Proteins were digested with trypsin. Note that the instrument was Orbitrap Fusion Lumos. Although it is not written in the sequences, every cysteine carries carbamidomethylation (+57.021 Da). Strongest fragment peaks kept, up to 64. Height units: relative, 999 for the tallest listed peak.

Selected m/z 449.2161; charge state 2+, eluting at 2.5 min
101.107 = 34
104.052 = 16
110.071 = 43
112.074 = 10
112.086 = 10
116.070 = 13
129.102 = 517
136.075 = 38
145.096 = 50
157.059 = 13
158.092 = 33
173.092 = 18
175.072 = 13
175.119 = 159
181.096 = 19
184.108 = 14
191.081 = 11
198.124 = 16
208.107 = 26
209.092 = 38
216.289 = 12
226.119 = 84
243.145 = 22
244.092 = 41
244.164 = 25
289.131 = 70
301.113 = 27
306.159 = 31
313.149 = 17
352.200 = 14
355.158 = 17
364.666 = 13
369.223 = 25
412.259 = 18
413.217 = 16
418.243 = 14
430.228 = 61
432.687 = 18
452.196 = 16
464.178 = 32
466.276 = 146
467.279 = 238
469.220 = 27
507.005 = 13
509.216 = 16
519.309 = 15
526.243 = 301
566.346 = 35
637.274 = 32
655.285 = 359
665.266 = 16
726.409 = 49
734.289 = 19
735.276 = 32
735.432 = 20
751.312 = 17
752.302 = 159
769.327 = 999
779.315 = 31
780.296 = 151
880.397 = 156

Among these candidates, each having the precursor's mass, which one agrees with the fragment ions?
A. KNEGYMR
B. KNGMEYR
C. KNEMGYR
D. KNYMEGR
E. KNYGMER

A (KNEGYMR). Count of matched b and y ions: 7 for A, 4 for B, 5 for C, 4 for D and 4 for E.

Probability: 0.99
Matched peaks: y1 = 175.119; y2 = 306.159; y3 = 469.220; y4 = 526.243; y5 = 655.285; y6 = 769.327; b2 = 243.145; y1-17 = 158.092; y2-17 = 289.131; y3-17 = 452.196; y4-17 = 509.216; y5-18 = 637.274; y6-18 = 751.312; y6-17 = 752.302; b2-17 = 226.119; b3-17 = 355.158; a1 = 101.107; int. NE = 244.092; int. NEG = 301.113; int. NEGY = 464.178; immonium M = 104.052; immonium R-17 = 112.086; immonium Y = 136.075